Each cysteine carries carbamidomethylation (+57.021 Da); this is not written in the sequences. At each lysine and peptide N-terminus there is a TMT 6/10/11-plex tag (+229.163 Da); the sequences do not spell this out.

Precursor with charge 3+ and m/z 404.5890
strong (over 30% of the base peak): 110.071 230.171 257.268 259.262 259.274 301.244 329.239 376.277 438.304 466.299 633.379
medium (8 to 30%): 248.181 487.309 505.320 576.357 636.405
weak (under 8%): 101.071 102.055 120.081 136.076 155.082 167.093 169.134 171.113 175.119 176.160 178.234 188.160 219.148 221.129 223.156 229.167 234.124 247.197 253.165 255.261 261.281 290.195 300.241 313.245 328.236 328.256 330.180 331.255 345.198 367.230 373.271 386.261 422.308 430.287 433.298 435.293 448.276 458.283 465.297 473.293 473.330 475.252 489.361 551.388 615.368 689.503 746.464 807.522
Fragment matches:
376.277: y(1) +K
505.320: y(2) +E
253.165: y(2)^2
576.357: y(3) +A
633.379: y(4) +G
746.464: y(5) +I
329.239: b(1) +V
466.299: b(2) +H
290.195: b(3)^2 +I
636.405: b(4) +G
487.309: y(2)-18
615.368: y(4)-18
301.244: a(1)
438.304: a(2)
551.388: a(3)
171.113: internal IG
102.055: Imm-E
110.071: Imm-H
230.171: whole tag
Sequence: VHIGAEK - very high, 99%
Mods: only the fixed ones; Chemical formula: C49[13C]8H96N12[15N]2O14; Explained intensity: 67%; Backbone bonds with an ion: 6 of 6; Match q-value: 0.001; Protein: Purine nucleoside phosphorylase DeoD-type (deoD, O34925); Organism: Bacillus subtilis; Neutral mass: 1210.745 Da; Peptide ends: one end was not made by the enzyme

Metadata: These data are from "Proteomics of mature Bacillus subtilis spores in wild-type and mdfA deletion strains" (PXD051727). The sample was sourced from Bacillus subtilis PY79. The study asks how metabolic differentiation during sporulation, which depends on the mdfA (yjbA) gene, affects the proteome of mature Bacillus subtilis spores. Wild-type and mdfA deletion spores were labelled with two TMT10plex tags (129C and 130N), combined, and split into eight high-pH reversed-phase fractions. Sample conditions: strain: PY79; material: mature spores; extract: high pH reversed-phase peptide fraction; fraction: 4. Peptides were generated by digestion with trypsin. What were the spectra measured on? Orbitrap Fusion.